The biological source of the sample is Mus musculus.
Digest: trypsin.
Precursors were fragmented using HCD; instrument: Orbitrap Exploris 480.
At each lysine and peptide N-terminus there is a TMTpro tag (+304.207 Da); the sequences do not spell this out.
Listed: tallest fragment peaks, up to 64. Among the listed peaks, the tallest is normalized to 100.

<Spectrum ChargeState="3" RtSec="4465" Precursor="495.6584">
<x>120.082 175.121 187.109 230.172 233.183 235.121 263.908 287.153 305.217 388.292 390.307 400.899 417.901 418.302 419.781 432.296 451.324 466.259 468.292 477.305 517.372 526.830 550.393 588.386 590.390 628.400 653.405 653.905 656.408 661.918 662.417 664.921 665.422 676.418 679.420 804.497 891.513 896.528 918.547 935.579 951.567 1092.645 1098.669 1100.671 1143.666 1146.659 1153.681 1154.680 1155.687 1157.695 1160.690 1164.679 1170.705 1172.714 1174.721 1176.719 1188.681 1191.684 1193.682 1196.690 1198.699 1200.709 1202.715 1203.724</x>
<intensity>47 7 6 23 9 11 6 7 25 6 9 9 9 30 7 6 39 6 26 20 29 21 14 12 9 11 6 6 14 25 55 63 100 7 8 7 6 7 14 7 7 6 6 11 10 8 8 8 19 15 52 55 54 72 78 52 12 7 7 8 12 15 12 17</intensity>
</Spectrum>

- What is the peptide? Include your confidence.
  LVFRDVK
Chance of being right: 98%

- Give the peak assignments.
  Imm-F = 120.08 | tag ion = 305.22 | a1 = 390.31 | b1 = 418.30 | y1 = 451.32 | b5 2+ = 468.29 | b2 = 517.37 | y2 = 550.39 | y3 = 665.42 | y4-NH3 = 804.50 | b5-NH3 = 918.55 | b5 = 935.58 | y5-NH3 = 951.57